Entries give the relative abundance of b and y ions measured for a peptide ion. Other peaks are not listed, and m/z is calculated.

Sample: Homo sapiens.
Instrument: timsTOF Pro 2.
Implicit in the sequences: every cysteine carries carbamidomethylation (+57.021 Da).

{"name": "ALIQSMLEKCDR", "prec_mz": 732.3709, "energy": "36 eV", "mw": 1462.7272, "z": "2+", "peak_list": [[290.146,63.43,"y2"],[298.213,61.82,"b3"],[513.303,62.35,"b5"],[578.271,65.58,"y4"],[1038.471,69.87,"y8"],[1166.529,100.00,"y9"],[1279.613,65.04,"y10"]]}

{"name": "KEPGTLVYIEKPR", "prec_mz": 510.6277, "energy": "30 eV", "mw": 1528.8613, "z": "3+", "peak_list": [[400.267,52.54,"y3"],[403.232,90.97,"y6++"],[452.766,41.80,"y7++"],[529.309,73.44,"y4"],[626.351,46.34,"b6"],[636.869,56.49,"y11++"],[642.393,100.00,"y5"],[701.390,88.13,"y12++"],[725.419,71.73,"b7"],[805.457,58.20,"y6"],[888.483,51.95,"b8"],[904.525,70.07,"y7"],[1118.657,87.55,"y9"]]}

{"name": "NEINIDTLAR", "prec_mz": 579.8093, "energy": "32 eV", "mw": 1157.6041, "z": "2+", "peak_list": [[357.177,62.16,"b3"],[471.220,58.79,"b4"],[575.315,46.63,"y5"],[584.304,47.29,"b5"],[688.399,21.29,"y6"],[802.442,100.00,"y7"],[915.526,65.19,"y8"]]}

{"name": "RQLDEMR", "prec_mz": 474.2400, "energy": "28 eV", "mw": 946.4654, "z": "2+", "peak_list": [[306.159,100.00,"y2"],[398.251,73.68,"b3"],[435.202,73.05,"y3"],[513.278,86.87,"b4"],[550.229,29.61,"y4"],[642.321,70.41,"b5"],[773.361,73.68,"b6"],[791.372,35.52,"y6"]]}

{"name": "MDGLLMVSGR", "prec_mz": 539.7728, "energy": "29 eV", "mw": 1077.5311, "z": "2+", "peak_list": [[247.075,37.50,"b2"],[304.096,23.86,"b3"],[319.172,22.28,"y3"],[417.180,20.23,"b4"],[418.241,31.59,"y4"],[530.264,21.13,"b5"],[549.281,42.04,"y5"],[661.305,18.18,"b6"],[662.365,100.00,"y6"],[775.449,26.81,"y7"],[832.471,38.65,"y8"],[947.498,29.10,"y9"]]}

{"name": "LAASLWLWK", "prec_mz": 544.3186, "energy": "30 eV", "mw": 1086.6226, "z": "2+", "peak_list": [[343.198,53.56,"b4"],[446.276,48.83,"y3"],[832.472,38.18,"y6"],[903.509,100.00,"y7"],[941.524,62.21,"b8"],[974.546,44.87,"y8"]]}

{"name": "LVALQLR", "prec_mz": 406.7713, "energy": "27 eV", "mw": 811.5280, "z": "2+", "peak_list": [[288.203,35.13,"y2"],[416.262,39.94,"y3"],[529.346,54.64,"y4"],[600.383,100.00,"y5"],[638.424,31.64,"b6"],[699.451,80.18,"y6"]]}

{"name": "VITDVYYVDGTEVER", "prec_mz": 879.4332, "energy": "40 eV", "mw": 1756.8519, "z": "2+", "peak_list": [[403.230,67.43,"y3"],[429.234,77.54,"b4"],[528.303,58.98,"b5"],[532.273,73.58,"y4"],[633.320,56.20,"y5"],[690.342,100.00,"y6"],[691.366,43.26,"b6"],[805.369,55.08,"y7"],[854.429,45.51,"b7"],[904.437,73.05,"y8"],[953.498,17.42,"b8"],[1067.500,61.23,"y9"],[1068.525,41.02,"b9"],[1230.564,64.06,"y10"],[1329.632,31.47,"y11"],[1444.659,75.29,"y12"],[1545.707,44.95,"y13"],[1583.748,42.70,"b14"]]}

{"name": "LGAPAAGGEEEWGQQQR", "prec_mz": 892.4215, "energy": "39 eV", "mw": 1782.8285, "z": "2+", "peak_list": [[339.203,22.56,"b4"],[410.240,47.56,"b5"],[431.236,63.72,"y3"],[481.277,14.64,"b6"],[538.298,23.78,"b7"],[595.320,27.44,"b8"],[616.316,100.00,"y5"],[724.362,20.12,"b9"],[802.395,77.44,"y6"],[853.405,23.17,"b10"],[931.438,38.11,"y7"],[982.448,33.23,"b11"],[1060.481,30.18,"y8"],[1168.527,28.05,"b12"],[1225.548,28.34,"b13"],[1246.545,22.25,"y10"],[1303.566,22.86,"y11"],[1374.603,18.60,"y12"],[1445.640,15.86,"y13"],[1542.693,24.08,"y14"]]}

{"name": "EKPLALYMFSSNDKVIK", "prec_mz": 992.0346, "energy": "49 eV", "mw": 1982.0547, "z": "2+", "peak_list": [[487.360,100.00,"y4"],[815.466,50.00,"b7"],[890.494,68.85,"y8"],[946.507,47.53,"b8"],[1037.563,84.42,"y9"],[1331.666,49.17,"y11"]]}

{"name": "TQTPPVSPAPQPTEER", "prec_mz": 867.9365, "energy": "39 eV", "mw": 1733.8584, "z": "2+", "peak_list": [[230.114,52.83,"b2"],[304.162,82.37,"y2"],[331.161,97.90,"b3"],[624.335,30.27,"b6"],[631.305,97.17,"y5"],[711.367,68.31,"b7"],[856.416,38.04,"y7"],[879.457,66.21,"b9"],[976.510,73.93,"b10"],[1024.506,100.00,"y9"],[1104.568,51.42,"b11"],[1111.538,45.07,"y10"],[1307.659,53.52,"y12"],[1404.712,60.55,"y13"],[1505.759,30.27,"y14"]]}

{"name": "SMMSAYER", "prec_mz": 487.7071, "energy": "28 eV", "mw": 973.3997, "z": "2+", "peak_list": [[304.162,1.45,"y2"],[467.225,13.24,"y3"],[538.262,18.74,"y4"],[625.294,32.79,"y5"],[756.334,100.00,"y6"],[887.375,21.97,"y7"]]}

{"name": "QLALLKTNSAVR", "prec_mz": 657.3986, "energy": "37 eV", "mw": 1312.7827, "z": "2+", "peak_list": [[242.150,72.41,"b2"],[313.187,100.00,"b3"],[647.347,54.15,"y6"],[775.442,54.69,"y7"],[888.526,54.15,"y8"],[1001.610,61.96,"y9"]]}

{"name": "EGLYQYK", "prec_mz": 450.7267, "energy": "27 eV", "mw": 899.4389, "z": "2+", "peak_list": [[300.155,28.25,"b3"],[310.176,66.16,"y2"],[438.235,71.39,"y3"],[463.219,29.37,"b4"],[601.298,100.00,"y4"],[714.382,39.77,"y5"],[771.404,55.76,"y6"]]}